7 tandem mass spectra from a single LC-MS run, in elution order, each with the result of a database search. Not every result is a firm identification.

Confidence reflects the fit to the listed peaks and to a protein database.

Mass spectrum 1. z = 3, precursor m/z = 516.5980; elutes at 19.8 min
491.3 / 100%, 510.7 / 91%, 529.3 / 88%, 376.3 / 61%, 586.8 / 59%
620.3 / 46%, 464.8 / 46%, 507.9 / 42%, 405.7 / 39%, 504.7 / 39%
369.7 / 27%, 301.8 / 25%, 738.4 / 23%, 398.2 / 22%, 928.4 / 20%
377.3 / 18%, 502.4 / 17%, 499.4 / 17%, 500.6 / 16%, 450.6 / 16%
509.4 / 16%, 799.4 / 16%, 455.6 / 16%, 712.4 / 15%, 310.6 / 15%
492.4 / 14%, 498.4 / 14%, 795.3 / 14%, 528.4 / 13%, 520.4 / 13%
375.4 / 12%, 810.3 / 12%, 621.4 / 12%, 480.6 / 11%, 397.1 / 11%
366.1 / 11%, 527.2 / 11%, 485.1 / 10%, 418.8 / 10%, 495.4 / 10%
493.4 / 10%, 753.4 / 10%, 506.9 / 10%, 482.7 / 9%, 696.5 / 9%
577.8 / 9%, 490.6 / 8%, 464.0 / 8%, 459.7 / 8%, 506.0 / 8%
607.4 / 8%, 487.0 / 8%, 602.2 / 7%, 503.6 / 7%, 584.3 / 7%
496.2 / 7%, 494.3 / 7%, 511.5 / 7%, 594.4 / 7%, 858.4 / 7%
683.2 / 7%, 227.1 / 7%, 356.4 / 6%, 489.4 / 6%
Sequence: IIHGAGYSEEDK(+229.16)
Estimated confidence: 0.90
Ion assignments: 376.3 -> y1 +K(+229.16) | 491.3 -> y2 +D | 620.3 -> y3 +E | 375.4 -> y4++ +E | 418.8 -> y5++ +S | 227.1 -> b2 +II | 712.4 -> b7 | 799.4 -> b8 +S | 928.4 -> b9 +E | 464.8 -> b9++ | 586.8 -> b11++ +ED | 602.2 -> y3-H2O | 577.8 -> b11-H2O++ | 510.7 -> prec-H2O+++ | 377.3 -> y1 isotope | 621.4 -> y3 isotope

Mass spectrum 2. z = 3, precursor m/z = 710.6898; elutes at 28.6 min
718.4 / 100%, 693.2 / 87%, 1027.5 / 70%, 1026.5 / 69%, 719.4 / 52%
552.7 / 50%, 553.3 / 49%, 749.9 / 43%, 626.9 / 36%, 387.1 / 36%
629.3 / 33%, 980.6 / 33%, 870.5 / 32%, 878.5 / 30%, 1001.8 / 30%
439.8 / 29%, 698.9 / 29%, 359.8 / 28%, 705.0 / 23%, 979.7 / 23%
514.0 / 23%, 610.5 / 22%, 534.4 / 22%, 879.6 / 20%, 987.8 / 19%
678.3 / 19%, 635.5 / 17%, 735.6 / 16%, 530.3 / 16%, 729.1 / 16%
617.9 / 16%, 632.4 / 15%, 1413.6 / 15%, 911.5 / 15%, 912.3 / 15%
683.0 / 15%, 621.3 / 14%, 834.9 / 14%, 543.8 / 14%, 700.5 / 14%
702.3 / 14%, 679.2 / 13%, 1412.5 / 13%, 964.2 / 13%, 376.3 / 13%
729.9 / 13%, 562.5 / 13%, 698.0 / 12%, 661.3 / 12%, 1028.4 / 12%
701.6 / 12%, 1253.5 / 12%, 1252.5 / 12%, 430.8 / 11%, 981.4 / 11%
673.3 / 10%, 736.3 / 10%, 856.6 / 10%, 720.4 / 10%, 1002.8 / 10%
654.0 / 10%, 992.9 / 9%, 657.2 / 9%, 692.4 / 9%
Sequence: (+229.16)-HSQTIDDPQ(+0.98)C(+57.02)PSGTK(+229.16)
Estimated confidence: 0.90
Other candidates: (+229.16)-HSQ(+0.98)TIDDPQC(+57.02)PSGTK(+229.16) (0.05)
The site of the modification is ambiguous.
Ion assignments under the best match: 376.3 -> y1 +K(+229.16) | 534.4 -> y3 +GT | 621.3 -> y4 +S | 718.4 -> y5 +P | 359.8 -> y5++ | 878.5 -> y6 +C(+57.02) | 439.8 -> y6++ | 552.7 -> y8++ +PQ(+0.98) | 610.5 -> y9++ +D | 911.5 -> b6 | 1026.5 -> b7 +D | 514.0 -> b7++ | 562.5 -> b8++ +P | 1252.5 -> b9 +Q(+0.98) | 626.9 -> b9++ | 1412.5 -> b10 +C(+57.02) | 700.5 -> y5-H2O | 617.9 -> b9-H2O++ | 698.0 -> b10-H2O++ | 705.0 -> prec-H2O+++ | 719.4 -> y5 isotope | 879.6 -> y6 isotope

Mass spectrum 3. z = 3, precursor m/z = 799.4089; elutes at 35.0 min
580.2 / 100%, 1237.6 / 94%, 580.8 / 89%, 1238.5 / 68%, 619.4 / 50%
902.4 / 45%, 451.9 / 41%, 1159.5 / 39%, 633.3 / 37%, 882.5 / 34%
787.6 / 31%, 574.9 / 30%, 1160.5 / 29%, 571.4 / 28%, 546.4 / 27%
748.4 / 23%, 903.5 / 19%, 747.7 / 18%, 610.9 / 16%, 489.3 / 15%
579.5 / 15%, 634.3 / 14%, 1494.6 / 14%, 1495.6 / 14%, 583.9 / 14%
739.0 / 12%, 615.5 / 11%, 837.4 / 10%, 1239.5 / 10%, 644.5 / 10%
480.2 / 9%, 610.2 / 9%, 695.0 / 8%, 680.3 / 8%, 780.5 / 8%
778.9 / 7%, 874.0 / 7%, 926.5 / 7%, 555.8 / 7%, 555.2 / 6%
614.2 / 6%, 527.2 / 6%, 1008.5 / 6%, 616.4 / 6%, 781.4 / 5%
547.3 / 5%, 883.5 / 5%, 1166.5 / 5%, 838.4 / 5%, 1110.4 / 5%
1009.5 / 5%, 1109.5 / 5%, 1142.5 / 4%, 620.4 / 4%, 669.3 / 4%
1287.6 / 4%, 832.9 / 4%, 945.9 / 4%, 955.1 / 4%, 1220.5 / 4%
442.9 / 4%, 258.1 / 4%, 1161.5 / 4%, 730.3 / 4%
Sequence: (+229.16)-DGPP(+15.99)GPAGNTGAP(+15.99)GSP(+15.99)GVSGP(+15.99)K(+229.16)
Estimated confidence: 0.35
Ion assignments: 489.3 -> y2 +P(+15.99)K(+229.16) | 546.4 -> y3 +G | 633.3 -> y4 +S | 902.4 -> y7 +P(+15.99)GV | 451.9 -> y7++ | 1159.5 -> y10 +P(+15.99)GS | 580.2 -> y10++ | 1287.6 -> y12 +GA | 644.5 -> y12++ | 695.0 -> y13++ +T | 780.5 -> y15++ +GN | 669.3 -> b5 | 837.4 -> b7 +PA | 1008.5 -> b9 +GN | 1109.5 -> b10 +T | 1166.5 -> b11 +G | 583.9 -> b11++ | 1237.6 -> b12 +A | 619.4 -> b12++ | 1494.6 -> b15 +P(+15.99)GS | 747.7 -> b15++ | 832.9 -> b17++ +P(+15.99)G | 882.5 -> b18++ +V | 1142.5 -> y10-NH3 | 748.4 -> b6-H2O | 574.9 -> b11-H2O++ | 1220.5 -> b12-NH3 | 610.2 -> b12-H2O++ | 739.0 -> b15-H2O++ | 547.3 -> y3 isotope | 634.3 -> y4 isotope | 838.4 -> b7 isotope | 903.5 -> y7 isotope | 1160.5 -> y10 isotope | 1238.5 -> b12 isotope | 1495.6 -> b15 isotope

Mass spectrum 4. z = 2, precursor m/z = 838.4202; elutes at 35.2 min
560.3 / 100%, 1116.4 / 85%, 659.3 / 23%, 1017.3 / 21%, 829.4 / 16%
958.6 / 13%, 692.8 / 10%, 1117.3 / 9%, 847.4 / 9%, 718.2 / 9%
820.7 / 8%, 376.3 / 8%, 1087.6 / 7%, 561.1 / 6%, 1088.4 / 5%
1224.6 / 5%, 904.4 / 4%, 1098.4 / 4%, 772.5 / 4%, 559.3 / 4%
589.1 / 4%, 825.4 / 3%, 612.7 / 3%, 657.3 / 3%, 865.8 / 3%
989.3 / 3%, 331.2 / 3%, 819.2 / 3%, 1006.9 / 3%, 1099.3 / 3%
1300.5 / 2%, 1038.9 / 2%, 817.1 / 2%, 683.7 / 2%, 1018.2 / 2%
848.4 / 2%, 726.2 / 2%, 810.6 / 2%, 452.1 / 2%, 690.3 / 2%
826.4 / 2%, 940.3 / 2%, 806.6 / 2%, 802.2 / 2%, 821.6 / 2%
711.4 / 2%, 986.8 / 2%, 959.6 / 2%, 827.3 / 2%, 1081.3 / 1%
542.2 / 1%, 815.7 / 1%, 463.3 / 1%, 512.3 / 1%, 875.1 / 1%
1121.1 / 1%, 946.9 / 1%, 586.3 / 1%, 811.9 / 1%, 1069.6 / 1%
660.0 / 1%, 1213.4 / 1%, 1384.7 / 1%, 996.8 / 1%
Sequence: YQC(+57.02)HEEGLVPSK(+229.16)
Estimated confidence: 0.99
Ion assignments: 376.3 -> y1 +K(+229.16) | 463.3 -> y2 +S | 560.3 -> y3 +P | 659.3 -> y4 +V | 772.5 -> y5 +L | 958.6 -> y7 +EG | 1087.6 -> y8 +E | 1224.6 -> y9 +H | 612.7 -> y9++ | 692.8 -> y10++ +C(+57.02) | 589.1 -> b4 | 718.2 -> b5 +E | 847.4 -> b6 +E | 904.4 -> b7 +G | 1017.3 -> b8 +L | 1116.4 -> b9 +V | 1300.5 -> b11 +PS | 1098.4 -> b9-H2O | 819.2 -> a6 | 989.3 -> a8 | 848.4 -> b6 isotope | 959.6 -> y7 isotope | 1018.2 -> b8 isotope | 1117.3 -> b9 isotope

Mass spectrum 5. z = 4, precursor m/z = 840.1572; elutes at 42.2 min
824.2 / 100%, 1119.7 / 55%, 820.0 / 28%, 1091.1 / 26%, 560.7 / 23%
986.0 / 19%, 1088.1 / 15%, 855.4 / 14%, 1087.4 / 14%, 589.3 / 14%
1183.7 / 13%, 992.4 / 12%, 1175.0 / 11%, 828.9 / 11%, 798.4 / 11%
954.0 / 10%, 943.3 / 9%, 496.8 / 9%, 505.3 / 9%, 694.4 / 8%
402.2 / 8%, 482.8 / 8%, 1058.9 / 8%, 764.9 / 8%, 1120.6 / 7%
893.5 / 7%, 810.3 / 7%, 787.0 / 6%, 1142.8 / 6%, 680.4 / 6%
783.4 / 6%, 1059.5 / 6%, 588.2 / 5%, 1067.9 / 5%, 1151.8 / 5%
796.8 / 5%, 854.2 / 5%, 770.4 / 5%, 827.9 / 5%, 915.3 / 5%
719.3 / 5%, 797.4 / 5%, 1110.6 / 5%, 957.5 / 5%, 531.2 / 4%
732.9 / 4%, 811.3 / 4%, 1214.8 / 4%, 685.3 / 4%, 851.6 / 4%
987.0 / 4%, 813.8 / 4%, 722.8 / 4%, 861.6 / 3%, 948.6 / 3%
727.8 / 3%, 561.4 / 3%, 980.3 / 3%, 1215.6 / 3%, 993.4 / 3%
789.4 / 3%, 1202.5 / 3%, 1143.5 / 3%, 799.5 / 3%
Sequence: (+229.16)-GDEGPIGHQGPIGQEGAP(+15.99)GRP(+15.99)GSP(+15.99)GLP(+15.99)GM(+15.99)P(+15.99)GR
Estimated confidence: 0.65
Ion assignments: 1202.5 -> y12 | 828.9 -> y17++ | 957.5 -> y19++ +QE | 986.0 -> y20++ +G | 1091.1 -> y22++ +PI | 1119.7 -> y23++ +G | 1183.7 -> y24++ +Q | 943.3 -> y29+++ | 402.2 -> b2 +(+229.16)-GD | 588.2 -> b4 +EG | 685.3 -> b5 +P | 798.4 -> b6 +I | 855.4 -> b7 +G | 992.4 -> b8 +H | 496.8 -> b8++ | 560.7 -> b9++ +Q | 589.3 -> b10++ +G | 694.4 -> b12++ +PI | 820.0 -> y17-H2O++ | 1175.0 -> y24-NH3++ or y24-H2O++ | 799.5 -> b6 isotope | 993.4 -> b8 isotope

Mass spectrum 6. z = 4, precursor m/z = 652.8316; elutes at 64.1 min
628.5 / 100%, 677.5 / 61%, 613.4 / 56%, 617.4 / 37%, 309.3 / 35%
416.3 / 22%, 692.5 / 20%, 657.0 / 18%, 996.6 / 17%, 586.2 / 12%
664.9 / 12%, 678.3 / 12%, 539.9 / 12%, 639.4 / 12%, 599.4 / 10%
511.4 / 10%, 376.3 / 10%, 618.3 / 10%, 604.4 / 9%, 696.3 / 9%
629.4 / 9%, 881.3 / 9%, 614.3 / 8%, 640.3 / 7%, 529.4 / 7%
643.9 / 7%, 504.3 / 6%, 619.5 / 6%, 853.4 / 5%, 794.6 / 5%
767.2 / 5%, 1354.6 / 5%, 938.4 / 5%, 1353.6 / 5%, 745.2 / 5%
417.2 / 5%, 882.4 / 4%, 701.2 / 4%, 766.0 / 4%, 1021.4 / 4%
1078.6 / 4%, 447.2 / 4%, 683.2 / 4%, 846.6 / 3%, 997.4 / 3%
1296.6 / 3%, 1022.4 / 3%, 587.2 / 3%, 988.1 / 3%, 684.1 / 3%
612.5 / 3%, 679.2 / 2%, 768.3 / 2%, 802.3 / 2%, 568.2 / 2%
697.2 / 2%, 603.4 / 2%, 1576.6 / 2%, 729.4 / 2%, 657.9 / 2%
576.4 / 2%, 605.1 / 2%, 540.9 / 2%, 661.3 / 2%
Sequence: (+229.16)-GEP(+15.99)GPP(+15.99)GPAGFAGPP(+15.99)GADGQP(+15.99)GAK(+229.16)
Estimated confidence: 0.65
Ion assignments: 376.3 -> y1 +K(+229.16) | 447.2 -> y2 +A | 504.3 -> y3 +G | 617.4 -> y4 +P(+15.99) | 309.3 -> y4++ | 628.5 -> y11++ | 657.0 -> y12++ +G | 692.5 -> y13++ +A | 766.0 -> y14++ +F | 794.6 -> y15++ +G | 416.3 -> b2 +(+229.16)-GE | 529.4 -> b3 +P(+15.99) | 586.2 -> b4 +G | 853.4 -> b7 +PP(+15.99)G | 1021.4 -> b9 +PA | 1078.6 -> b10 +G | 539.9 -> b10++ | 613.4 -> b11++ +F | 1296.6 -> b12 +A | 1353.6 -> b13 +G | 677.5 -> b13++ | 846.6 -> b17++ | 996.6 -> b20++ +DGQ | 599.4 -> y4-H2O | 568.2 -> b4-H2O | 511.4 -> b3-H2O or b9++ | 417.2 -> b2 isotope | 587.2 -> b4 isotope | 618.3 -> y4 isotope | 1022.4 -> b9 isotope | 1354.6 -> b13 isotope

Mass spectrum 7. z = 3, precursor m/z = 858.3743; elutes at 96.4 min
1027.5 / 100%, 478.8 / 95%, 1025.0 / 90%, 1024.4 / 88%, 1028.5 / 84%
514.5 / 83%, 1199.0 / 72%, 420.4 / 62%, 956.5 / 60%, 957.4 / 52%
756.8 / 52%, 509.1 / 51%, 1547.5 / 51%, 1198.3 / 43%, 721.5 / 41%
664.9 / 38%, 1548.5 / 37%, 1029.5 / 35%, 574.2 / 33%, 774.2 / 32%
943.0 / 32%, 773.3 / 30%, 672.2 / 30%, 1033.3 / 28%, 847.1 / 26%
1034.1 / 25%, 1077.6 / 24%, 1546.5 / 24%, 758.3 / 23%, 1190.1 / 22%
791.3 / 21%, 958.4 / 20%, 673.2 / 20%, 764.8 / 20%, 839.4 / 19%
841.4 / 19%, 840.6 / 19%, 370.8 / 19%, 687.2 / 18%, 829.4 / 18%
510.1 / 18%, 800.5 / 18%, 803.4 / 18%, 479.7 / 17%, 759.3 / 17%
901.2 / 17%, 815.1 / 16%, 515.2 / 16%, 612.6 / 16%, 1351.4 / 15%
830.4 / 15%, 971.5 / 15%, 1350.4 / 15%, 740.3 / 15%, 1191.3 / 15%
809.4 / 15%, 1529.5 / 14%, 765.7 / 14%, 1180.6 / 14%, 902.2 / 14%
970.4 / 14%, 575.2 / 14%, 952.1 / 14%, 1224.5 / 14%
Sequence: (+229.16)-SPC(+57.02)PSVVAPVC(+57.02)GSDASTYSNEC(+57.02)
Estimated confidence: 0.90
Ion assignments: 509.1 -> y4 | 672.2 -> y5 +Y | 773.3 -> y6 +T | 1350.4 -> y12 | 1546.5 -> y14 +PV | 574.2 -> b3 +(+229.16)-SPC(+57.02) | 758.3 -> b5 +PS | 956.5 -> b7 +VV | 1027.5 -> b8 +A | 901.2 -> b16++ | 1033.3 -> b18++ +TY | 1198.3 -> b21++ +SNE | 1529.5 -> y14-NH3 | 740.3 -> b5-H2O | 839.4 -> b6-H2O | 829.4 -> a6 | 764.8 -> b13++ or y14-H2O++ | 510.1 -> y4 isotope | 575.2 -> b3 isotope | 1351.4 -> y12 isotope

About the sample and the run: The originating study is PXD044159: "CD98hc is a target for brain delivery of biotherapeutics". Sample species: Homo sapiens. The enzyme used for digestion was trypsin. MS2 spectra: CID, acquired on Orbitrap Fusion. Fragment m/z values are accurate only to about 0.5.